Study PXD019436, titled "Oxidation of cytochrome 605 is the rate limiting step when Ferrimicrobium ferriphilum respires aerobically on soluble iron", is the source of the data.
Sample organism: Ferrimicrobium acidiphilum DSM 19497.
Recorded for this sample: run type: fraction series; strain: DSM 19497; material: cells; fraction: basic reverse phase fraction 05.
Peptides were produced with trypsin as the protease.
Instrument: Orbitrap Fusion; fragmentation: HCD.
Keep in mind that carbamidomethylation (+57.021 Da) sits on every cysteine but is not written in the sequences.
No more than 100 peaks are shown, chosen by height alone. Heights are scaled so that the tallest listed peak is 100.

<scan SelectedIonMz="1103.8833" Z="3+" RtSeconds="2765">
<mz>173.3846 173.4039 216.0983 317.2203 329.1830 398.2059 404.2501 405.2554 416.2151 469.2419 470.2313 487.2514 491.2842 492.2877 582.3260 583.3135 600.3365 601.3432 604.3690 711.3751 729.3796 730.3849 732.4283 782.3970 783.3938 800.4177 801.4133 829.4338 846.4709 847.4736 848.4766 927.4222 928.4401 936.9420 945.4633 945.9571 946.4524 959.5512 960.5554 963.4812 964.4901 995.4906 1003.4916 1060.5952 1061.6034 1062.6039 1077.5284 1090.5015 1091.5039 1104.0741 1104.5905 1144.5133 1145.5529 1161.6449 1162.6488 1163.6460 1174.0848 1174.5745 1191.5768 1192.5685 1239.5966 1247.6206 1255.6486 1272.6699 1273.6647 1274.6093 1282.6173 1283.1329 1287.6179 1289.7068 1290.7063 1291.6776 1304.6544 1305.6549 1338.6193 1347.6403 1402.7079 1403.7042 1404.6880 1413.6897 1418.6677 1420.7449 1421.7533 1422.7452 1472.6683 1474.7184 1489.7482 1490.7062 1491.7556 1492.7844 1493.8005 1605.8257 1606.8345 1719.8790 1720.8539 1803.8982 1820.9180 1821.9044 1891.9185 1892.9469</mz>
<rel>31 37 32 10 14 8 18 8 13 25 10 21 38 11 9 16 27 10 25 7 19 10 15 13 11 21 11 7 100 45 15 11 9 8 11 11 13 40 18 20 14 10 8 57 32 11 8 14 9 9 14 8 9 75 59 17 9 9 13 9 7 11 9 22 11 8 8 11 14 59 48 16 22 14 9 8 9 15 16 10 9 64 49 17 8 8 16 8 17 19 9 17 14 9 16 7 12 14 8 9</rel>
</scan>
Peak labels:
846.4709: y8
1161.6449: y11
1420.7449: y13
1289.7068: y12
1162.6488: y11 isotope
1060.5952: y10
1421.7533: y13 isotope
1290.7063: y12 isotope
847.4736: y8 isotope
959.5512: y9
491.2842: y5
1061.6034: y10 isotope
216.0983: b2
600.3365: b6
469.2419: b5-H2O
604.3690: y6
1272.6699: y12-NH3
1304.6544: b12
800.4177: b8
487.2514: b5
963.4812: b9
729.3796: b7
404.2501: y4
960.5554: y9 isotope
1605.8257: y15
1422.7452: y13 2nd isotope
1163.6460: y11 2nd isotope
1489.7482: b14
583.3135: b6-NH3
1403.7042: y13-NH3
848.4766: y8 2nd isotope
732.4283: y7
1606.8345: y15 isotope
1305.6549: b12 isotope
329.1830: b3
1287.6179: b12-NH3
964.4901: b9 isotope
782.3970: b8-H2O
1191.5768: b11
416.2151: b4
1820.9180: y17
1062.6039: y10 2nd isotope
783.3938: b8-H2O isotope
945.4633: b9-H2O
1273.6647: y12-NH3 isotope
492.2877: y5 isotope
317.2203: y3
601.3432: b6 isotope
730.3849: b7 isotope
470.2313: b5-NH3
1174.0848: y22 2+
1719.8790: y16
582.3260: b6-H2O
1077.5284: b10
1003.4916: y19 2+
398.2059: b4-H2O
1282.6173: y24-NH3 2+
405.2554: y4 isotope
711.3751: b7-H2O
829.4338: y8-NH3
1803.8982: y17-NH3
Best candidate: TNISAIEAYNNLNATNNAMQTTINQLSSGLK
Match confidence: almost certain
Calculated monoisotopic mass: 3308.6307 Da
Share of listed intensity explained: 75%
Observed mass: 3308.628 Da
Peptide ends: one end was not made by the enzyme
Order taken from the database: T1-N2, N13-A14, N17-A18, G29-K31